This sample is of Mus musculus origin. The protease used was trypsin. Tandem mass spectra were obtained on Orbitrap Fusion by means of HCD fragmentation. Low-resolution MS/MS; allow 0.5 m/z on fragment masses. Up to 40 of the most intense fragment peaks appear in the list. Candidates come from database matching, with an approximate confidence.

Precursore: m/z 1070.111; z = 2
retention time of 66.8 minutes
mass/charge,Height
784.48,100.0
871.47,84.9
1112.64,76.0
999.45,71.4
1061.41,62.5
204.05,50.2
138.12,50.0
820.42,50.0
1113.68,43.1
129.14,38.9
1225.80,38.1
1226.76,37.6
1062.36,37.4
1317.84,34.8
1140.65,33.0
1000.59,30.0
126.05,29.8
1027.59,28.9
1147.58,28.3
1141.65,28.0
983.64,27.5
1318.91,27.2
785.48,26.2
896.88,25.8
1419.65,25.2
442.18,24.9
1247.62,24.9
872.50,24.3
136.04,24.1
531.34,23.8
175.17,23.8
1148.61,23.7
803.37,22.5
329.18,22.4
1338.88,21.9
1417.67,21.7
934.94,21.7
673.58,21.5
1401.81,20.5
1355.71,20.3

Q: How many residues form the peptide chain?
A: 21 residues long.

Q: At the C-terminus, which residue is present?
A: Arginine (R)

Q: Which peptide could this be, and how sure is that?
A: AKELTGSNLLLQSPGVLTAAR [0.98]

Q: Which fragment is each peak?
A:
- y1, 175.17
- b3, 329.18
- b4, 442.18
- y5, 531.34
- y8, 784.48
- y8 isotope, 785.48
- y9, 871.47
- y9 isotope, 872.50
- y10, 999.45
- y10 isotope, 1000.59
- b10, 1027.59
- precursor-H2O++, 1061.41
- y11, 1112.64
- y11 isotope, 1113.68
- b11, 1140.65
- b11 isotope, 1141.65
- y12, 1225.80
- y13, 1338.88
- b13, 1355.71